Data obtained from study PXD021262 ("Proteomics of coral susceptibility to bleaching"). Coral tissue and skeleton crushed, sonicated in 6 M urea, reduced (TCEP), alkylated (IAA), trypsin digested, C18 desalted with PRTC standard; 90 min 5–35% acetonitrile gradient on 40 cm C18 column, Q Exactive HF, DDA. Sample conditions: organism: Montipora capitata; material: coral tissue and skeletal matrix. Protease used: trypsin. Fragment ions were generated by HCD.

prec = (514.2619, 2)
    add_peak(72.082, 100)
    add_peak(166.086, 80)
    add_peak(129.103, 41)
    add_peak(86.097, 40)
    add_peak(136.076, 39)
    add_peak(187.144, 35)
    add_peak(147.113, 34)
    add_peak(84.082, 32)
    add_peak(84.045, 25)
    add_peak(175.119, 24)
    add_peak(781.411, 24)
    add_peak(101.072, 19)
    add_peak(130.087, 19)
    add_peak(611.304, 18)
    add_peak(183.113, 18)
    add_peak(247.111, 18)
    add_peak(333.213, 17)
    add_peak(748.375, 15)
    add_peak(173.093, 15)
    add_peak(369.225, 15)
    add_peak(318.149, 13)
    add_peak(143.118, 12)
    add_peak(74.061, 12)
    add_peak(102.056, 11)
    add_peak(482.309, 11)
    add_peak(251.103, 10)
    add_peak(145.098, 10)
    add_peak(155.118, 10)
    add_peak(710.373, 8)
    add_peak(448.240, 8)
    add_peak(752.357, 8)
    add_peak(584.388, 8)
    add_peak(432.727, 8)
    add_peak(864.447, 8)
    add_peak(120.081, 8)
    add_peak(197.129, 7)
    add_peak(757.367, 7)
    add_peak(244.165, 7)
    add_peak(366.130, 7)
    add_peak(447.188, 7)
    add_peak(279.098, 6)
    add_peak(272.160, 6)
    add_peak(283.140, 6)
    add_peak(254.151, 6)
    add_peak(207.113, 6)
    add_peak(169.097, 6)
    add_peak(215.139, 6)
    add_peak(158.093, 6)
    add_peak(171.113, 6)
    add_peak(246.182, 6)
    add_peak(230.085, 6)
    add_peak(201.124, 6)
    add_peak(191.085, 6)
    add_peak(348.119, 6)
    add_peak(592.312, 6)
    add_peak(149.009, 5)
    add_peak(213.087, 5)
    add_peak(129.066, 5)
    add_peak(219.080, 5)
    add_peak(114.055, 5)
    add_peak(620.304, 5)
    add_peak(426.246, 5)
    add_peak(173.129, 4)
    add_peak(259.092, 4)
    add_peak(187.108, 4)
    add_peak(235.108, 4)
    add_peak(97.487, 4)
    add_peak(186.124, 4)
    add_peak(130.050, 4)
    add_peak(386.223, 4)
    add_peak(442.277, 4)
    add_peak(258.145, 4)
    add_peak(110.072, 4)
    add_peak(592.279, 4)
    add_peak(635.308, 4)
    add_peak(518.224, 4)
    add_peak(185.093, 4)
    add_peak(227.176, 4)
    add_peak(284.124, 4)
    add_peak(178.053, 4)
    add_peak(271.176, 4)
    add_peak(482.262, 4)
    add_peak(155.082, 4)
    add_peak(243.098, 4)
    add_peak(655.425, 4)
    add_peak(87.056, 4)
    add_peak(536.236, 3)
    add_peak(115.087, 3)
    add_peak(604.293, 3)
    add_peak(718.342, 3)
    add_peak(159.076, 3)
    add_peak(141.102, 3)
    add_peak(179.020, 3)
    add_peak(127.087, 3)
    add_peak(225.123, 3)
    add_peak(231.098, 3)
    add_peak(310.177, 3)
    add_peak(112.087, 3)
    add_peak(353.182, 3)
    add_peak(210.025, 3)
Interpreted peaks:
72.082: imm. V
84.082: imm. K-NH3
129.103: y1-H2O
130.087: y1-NH3
136.076: imm. Y
147.113: y1
183.113: b2-CH4SO
246.182: y2
247.111: b2
254.151: b3-CH4SO
318.149: b3
333.213: y3
348.119: int. YDS-H2O
366.130: int. YDS
448.240: y4
482.262: parent-CH4SO²⁺
611.304: y5
710.373: y6
718.342: b7-CH4SO
781.411: y7
864.447: y8-CH4SO
Assignment: VM[+15.9949]AVYDSVK, firm
Modified residues: oxidation on M2
Monoisotopic mass: 1026.5056 Da
Matched intensity: 40%
Bond coverage: 7 of 8
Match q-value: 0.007
Neutral mass: 1026.509 Da
Order taken from the database: V1-M2